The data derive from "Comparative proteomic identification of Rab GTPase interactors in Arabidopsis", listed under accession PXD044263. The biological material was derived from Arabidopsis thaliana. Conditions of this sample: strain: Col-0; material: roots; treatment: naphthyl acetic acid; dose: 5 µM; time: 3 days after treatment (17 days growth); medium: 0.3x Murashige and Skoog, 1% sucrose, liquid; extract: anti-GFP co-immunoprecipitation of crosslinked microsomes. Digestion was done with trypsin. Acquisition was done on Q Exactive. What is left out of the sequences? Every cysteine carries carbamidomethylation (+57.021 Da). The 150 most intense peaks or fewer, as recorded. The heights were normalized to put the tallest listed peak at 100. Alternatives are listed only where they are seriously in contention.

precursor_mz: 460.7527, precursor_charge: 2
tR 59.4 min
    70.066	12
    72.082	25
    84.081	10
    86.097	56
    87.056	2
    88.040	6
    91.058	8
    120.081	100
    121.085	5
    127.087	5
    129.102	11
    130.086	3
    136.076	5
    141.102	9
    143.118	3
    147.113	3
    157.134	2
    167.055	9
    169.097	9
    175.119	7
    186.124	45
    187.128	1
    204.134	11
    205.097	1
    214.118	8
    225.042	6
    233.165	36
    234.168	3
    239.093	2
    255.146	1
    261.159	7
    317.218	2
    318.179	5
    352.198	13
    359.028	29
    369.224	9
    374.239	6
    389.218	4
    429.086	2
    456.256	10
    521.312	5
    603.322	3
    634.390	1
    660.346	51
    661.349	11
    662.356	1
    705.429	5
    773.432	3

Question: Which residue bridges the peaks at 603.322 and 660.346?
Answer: The gap is 57.024, which matches glycine (G), residue mass 57.021.

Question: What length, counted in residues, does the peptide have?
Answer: The peptide is 8 residues long.

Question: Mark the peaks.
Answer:
175.119 → y1
369.224 → y3
456.256 → y4
603.322 → y5
660.346 → y6
773.432 → y7
261.159 → b2
318.179 → b3
255.146 → y2-17
352.198 → y3-17
233.165 → a2
205.097 → internal-GF
70.066 → imm(P)
86.097 → imm(L/I)
120.081 → imm(F)
121.085 → imm(F)+i
234.168 → a2+i
661.349 → y6+i
662.356 → y6+2i

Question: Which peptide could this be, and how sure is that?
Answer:
1) FLGFSPPR (very high, 99%)
Likely interfering peptide: NVALFGIGK/2 at m/z 459.77, with y1 147.113, y2 204.134, b2 214.118, y3 317.218, y4 374.239, y5 521.312, y6 634.390, y7 705.429